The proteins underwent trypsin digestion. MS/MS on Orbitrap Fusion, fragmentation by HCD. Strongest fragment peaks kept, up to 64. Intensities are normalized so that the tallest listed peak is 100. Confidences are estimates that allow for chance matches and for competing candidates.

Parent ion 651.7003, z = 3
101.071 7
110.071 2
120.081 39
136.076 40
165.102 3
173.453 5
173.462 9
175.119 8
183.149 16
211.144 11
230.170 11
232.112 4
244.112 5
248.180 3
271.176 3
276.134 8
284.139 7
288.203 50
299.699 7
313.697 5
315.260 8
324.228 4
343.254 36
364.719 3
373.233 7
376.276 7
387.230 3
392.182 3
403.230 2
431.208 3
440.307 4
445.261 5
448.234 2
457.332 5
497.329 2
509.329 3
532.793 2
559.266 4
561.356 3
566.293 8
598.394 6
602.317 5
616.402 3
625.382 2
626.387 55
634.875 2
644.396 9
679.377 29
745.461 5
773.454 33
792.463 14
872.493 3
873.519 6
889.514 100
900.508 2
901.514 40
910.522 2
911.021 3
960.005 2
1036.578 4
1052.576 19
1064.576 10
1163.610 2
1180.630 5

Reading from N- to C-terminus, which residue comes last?
That is arginine (R).

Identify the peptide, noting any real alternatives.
{"[TMT6plex]-IPWFQYPIIYDIR": "99%"}

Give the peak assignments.
101.071 is imm(Q); 120.081 is imm(F); 136.076 is imm(Y); 175.119 is y1; 183.149 is int PI-CO; 211.144 is int PI; 230.170 is whole tag; 271.176 is y2-NH3; 276.134 is int FQ; 284.139 is int PW; 288.203 is y2; 315.260 is a1; 324.228 is int PII; 343.254 is b1; 392.182 is int IYD; 403.230 is y3; 431.208 is int PWF; 440.307 is b2; 445.261 is y7^2; 559.266 is int PWFQ; 566.293 is y4; 598.394 is a3; 602.317 is int PIIYD; 626.387 is b3; 679.377 is y5; 745.461 is a4; 773.454 is b4; 792.463 is y6; 872.493 is y7-NH3; 873.519 is a5; 889.514 is y7; 901.514 is b5; 1036.578 is a6; 1052.576 is y8; 1064.576 is b6; 1163.610 is y9-NH3; 1180.630 is y9

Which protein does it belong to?
Prohibitin-2 (PHB2, Q99623), residues 72 to 84.

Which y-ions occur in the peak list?
y1, y2, y3, y4, y5, y6, y7, y8 and y9.